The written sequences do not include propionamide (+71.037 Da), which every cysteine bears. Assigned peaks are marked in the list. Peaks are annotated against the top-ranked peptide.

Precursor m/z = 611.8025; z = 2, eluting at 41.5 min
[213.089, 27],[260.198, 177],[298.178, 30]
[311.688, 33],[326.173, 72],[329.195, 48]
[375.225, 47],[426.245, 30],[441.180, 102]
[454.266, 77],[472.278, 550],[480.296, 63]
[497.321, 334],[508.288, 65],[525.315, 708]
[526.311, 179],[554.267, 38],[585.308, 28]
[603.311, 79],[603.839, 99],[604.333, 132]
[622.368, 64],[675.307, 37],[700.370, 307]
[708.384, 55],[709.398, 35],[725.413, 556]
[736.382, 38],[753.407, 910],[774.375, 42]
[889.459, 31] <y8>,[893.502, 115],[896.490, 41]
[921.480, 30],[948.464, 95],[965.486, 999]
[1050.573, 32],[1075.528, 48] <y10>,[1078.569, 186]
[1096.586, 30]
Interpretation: FGESDELIGQK
Probability: 0.55
Other contenders: n/a

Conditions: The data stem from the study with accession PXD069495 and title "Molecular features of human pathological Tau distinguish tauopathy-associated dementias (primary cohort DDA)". Sample from Homo sapiens. The sample: material: cerebral cortex; clinical group: Alzheimer disease; extract: sarkosyl-insoluble fraction. Proteins were subjected to digestion with trypsin. Data acquired on timsTOF Pro.